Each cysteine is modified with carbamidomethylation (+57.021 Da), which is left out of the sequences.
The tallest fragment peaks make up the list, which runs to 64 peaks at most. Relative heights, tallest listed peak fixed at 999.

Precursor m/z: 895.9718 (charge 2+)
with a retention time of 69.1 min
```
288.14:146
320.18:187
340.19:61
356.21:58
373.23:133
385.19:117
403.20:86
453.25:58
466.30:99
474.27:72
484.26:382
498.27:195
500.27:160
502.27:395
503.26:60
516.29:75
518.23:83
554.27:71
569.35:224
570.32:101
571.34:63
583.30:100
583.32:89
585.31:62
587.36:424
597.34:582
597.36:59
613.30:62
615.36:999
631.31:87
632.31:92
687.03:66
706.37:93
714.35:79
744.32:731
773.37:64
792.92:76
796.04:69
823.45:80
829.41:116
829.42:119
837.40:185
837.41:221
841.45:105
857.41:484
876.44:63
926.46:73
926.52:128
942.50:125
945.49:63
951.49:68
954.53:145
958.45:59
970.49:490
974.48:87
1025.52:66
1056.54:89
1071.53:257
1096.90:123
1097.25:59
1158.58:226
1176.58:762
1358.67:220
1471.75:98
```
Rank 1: VMGITIPEIMTGDILTS - 99%
Modifications: none; Molecular formula: C78H135N17O26S2; Explained intensity: 46%; From protein: 2,3-bisphosphoglycerate-independent phosphoglycerate mutase (gpmI, A0A3M7LCH8); Position in protein: 497-513; Organism: Chryseobacterium nematophagum; Residues whose order the peaks leave open: V1-G3, I4-T5, P7-E8, M10-D13, L15-S17
Fragment annotation: b6 (615.36); y11 (1176.58); b6-H2O (597.34); a6 (587.36); b5 (502.27); b5-H2O (484.26); y11-H2O (1158.58); b13 (1358.67); y3 (320.18); y8 (837.40); b3 (288.14); b9 (954.53); b8 (841.45); b14 (1471.75); b8-H2O (823.45); a5 (474.27); int. IPE (340.19)

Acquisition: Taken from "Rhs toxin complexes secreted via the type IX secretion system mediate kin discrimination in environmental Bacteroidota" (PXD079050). The sample was obtained from Chryseobacterium nematophagum. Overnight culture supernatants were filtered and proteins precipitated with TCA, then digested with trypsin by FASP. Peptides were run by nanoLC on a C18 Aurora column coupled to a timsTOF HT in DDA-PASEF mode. Experimental condition: material: culture supernatant (secreted proteins); time: overnight culture; extract: TCA precipitation. Digestion enzyme: trypsin. Data acquired on timsTOF HT.